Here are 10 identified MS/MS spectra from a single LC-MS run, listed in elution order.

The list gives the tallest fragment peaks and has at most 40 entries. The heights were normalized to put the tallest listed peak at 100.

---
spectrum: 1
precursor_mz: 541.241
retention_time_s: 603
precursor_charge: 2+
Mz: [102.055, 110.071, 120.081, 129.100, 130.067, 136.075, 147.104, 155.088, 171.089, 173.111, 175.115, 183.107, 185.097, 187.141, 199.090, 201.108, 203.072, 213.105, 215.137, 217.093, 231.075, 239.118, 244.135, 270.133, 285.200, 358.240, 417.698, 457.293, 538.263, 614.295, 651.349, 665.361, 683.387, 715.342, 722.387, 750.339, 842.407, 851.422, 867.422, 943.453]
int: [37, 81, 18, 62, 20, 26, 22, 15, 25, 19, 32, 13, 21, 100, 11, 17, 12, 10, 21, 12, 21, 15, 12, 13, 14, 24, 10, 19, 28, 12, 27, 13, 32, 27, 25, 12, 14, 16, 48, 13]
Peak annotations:
102.055  Imm-E
538.263  y4
651.349  y5
136.075  Imm-Y
722.387  y6
851.422  y7
417.698  y7-NH3++
ID: DDEALYAER
Assignment confidence: 0.90
Matched intensity: 17%
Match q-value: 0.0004
Precursor neutral mass: 1080.467 Da

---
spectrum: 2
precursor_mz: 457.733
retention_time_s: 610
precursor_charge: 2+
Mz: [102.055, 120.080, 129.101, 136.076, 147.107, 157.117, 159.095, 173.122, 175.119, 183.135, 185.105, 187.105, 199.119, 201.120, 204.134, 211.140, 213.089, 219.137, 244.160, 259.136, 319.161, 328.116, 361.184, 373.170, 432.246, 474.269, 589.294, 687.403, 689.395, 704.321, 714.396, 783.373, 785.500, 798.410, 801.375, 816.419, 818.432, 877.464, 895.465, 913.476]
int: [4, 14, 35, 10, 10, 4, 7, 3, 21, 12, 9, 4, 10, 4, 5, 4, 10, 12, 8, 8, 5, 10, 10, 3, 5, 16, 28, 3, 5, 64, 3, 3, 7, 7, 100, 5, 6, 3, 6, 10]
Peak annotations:
801.375  y7
704.321  y6
589.294  y5
175.119  y1
474.269  y4
361.184  y3
213.089  int(PD)
328.116  int(PDD)
ID: LPDDIADR
Assignment confidence: 0.99
Matched intensity: 52%
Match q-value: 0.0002
Precursor neutral mass: 913.451 Da

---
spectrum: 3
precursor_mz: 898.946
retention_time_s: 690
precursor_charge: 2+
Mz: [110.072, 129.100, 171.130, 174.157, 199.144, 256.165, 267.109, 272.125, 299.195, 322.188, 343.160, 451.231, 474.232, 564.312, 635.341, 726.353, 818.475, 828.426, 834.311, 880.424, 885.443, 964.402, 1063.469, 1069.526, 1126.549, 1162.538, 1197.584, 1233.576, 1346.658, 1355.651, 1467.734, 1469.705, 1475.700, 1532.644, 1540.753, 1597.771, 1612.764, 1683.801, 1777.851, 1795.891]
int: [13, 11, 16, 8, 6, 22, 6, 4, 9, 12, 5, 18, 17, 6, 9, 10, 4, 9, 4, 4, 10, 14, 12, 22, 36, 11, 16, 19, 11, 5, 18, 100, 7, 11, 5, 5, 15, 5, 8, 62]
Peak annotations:
1233.576  y11
451.231  b4
1612.764  y14
964.402  y8
110.072  Imm-H
1063.469  y9
322.188  b3
1346.658  y12
1162.538  y10
1475.700  y13
564.312  b5
1683.801  y15
ID: IAHEIAVVHEDDSSFK
Assignment confidence: 0.99
Matched intensity: 25%
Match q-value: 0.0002
Precursor neutral mass: 1795.877 Da

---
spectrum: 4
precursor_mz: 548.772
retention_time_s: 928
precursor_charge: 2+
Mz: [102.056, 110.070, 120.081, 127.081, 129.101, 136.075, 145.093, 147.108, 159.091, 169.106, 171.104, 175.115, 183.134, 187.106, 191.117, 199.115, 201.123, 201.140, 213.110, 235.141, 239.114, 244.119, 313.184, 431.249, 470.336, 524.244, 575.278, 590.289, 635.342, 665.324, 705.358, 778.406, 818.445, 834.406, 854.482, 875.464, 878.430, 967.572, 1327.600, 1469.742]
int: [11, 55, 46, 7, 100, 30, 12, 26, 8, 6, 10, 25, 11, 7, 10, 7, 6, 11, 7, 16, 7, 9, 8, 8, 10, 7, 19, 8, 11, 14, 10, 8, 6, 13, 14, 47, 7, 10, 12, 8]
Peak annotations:
129.101  y1-H2O
136.075  Imm-Y
235.141  a2
834.406  y7
102.056  Imm-E
705.358  y6
187.106  y2-NH3
ID: VYELMEQGK
Assignment confidence: 0.90
Matched intensity: 29%
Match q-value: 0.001
Precursor neutral mass: 1095.529 Da

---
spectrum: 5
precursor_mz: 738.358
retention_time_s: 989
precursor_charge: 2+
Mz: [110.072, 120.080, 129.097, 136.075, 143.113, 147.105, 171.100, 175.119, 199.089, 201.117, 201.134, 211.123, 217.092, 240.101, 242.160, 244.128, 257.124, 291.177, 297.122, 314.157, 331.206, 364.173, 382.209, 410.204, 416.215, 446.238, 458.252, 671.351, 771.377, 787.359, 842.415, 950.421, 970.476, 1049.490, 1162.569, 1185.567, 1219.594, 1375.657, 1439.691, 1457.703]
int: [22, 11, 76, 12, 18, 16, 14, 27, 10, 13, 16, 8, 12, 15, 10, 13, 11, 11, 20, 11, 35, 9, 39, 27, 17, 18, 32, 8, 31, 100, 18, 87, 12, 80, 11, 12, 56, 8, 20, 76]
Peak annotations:
787.359  y7
950.421  y8
1049.490  y9
1219.594  y11
331.206  y3
175.119  y1
410.204  b4-NH3
297.122  b3-NH3
446.238  y4
240.101  b2-NH3
136.075  Imm-Y
257.124  b2
1162.569  y10
671.351  b6-H2O
ID: QQGIVYPEDDGVR
Assignment confidence: 0.99
Matched intensity: 49%
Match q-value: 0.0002
Precursor neutral mass: 1474.701 Da

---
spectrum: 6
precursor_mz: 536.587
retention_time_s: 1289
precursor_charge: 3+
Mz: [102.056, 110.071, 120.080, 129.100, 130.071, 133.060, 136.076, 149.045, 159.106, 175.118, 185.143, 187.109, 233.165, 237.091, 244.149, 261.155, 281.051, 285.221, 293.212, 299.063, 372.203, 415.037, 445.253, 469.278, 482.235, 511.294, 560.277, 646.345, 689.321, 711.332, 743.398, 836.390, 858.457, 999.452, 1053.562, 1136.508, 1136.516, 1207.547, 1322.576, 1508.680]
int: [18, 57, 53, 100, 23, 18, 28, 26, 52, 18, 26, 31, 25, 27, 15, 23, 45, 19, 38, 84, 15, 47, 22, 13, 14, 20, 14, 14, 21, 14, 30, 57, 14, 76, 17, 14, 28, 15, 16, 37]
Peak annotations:
999.452  y8
110.071  Imm-H
836.390  y7
120.080  Imm-F
1508.680  y13
187.109  b2
136.076  Imm-Y
445.253  y4
689.321  y6
102.056  Imm-E
175.118  y1
1322.576  y11
1207.547  y10
1136.508  y9
711.332  y12++
560.277  y5
ID: VSVDAHYFEDGNVR
Assignment confidence: 0.99
Matched intensity: 40%
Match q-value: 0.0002
Precursor neutral mass: 1606.739 Da

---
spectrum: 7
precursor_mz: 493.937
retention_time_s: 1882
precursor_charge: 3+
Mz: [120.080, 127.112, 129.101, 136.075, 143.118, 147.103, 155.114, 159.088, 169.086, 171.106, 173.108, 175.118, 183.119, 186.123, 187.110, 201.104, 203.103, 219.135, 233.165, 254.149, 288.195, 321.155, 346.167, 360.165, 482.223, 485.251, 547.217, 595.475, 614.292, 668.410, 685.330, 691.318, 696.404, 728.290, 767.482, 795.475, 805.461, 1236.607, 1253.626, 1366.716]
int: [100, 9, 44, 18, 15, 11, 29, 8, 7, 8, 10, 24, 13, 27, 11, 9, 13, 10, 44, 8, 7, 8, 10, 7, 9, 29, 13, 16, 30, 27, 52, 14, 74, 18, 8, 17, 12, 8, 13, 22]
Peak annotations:
120.080  Imm-F
696.404  b6
685.330  y5
614.292  y4
485.251  y3
668.410  a6
175.118  y1
1366.716  y11
136.075  Imm-Y
795.475  b7
1253.626  y10
767.482  a7
321.155  y2-NH3
1236.607  y10-NH3
ID: IIRPSEVAEFYR
Assignment confidence: 0.99
Matched intensity: 53%
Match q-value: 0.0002
Precursor neutral mass: 1478.789 Da

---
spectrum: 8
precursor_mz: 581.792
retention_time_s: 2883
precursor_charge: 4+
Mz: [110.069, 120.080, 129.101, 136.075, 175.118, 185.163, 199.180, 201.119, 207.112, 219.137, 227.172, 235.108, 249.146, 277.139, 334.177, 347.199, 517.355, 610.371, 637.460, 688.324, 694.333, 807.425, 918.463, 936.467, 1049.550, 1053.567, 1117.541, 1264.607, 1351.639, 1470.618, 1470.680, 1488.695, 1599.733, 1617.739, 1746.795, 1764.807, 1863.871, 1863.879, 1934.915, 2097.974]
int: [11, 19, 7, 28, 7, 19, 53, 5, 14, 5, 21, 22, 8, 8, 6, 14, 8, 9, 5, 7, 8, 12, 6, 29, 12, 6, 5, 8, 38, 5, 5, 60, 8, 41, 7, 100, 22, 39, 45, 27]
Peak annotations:
1764.807  y14
1488.695  y12
199.180  a2
1934.915  y16
1617.739  y13
1863.879  y15
1351.639  y11
136.075  Imm-Y
2097.974  y17
235.108  int(YA)
227.172  b2
120.080  Imm-F
207.112  int(YA-CO)
110.069  Imm-H
1264.607  y10
1599.733  y13-H2O
1746.795  y14-H2O
688.324  y6
175.118  y1
334.177  int(YAV)
1470.680  y12-H2O
1117.541  y9
ID: IIYAVFEHSFWSRPEDTAR
Assignment confidence: 0.99
Matched intensity: 75%
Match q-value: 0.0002
Precursor neutral mass: 2323.139 Da

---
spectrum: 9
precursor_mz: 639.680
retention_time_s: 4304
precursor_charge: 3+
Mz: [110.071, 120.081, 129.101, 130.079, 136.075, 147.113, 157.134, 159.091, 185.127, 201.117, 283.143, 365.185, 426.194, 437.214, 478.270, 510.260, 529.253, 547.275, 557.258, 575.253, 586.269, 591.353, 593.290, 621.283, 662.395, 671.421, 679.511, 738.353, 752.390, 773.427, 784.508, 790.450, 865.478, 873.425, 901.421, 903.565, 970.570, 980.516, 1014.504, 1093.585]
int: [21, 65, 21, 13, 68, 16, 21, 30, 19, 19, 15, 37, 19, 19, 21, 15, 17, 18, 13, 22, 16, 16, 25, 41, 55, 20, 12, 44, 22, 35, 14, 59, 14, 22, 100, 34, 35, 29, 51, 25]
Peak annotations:
901.421  b9
136.075  Imm-Y
790.450  y7
662.395  y6
1014.504  b10
738.353  b8
365.185  y3
773.427  y7-NH3
873.425  a9
157.134  int(AL-CO)
129.101  a2
478.270  y4
110.071  Imm-H
185.127  int(AL)
591.353  y5
147.113  y1
ID: GVQHSTAGYLLQALLSMK
Assignment confidence: 0.99
Matched intensity: 52%
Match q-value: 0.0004
Precursor neutral mass: 1916.018 Da

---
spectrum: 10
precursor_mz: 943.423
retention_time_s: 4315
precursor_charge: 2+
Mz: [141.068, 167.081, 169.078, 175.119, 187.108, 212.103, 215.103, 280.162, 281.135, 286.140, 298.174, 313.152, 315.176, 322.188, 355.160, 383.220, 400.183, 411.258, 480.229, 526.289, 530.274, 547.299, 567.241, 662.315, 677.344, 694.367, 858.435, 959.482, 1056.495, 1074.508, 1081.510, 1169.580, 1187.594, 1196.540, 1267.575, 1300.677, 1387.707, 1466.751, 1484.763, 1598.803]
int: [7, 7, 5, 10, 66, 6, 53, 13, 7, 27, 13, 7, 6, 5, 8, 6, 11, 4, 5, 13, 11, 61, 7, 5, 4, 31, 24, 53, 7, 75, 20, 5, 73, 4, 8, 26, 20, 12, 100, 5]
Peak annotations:
1081.510  y8
175.119  y1
1267.575  y10
322.188  y2
1196.540  y9
ID: GFEDAVADPAFWEEFR
Assignment confidence: 0.90
Matched intensity: 6%
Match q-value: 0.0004
Precursor neutral mass: 1884.831 Da
Probably mixed in: DVANPSLLDTYFPQFR/2 at m/z 941.97, with b2 215.103, b3 286.140, b4 400.183, y4 547.299, y5 694.367

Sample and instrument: The peptides result from digestion with trypsin.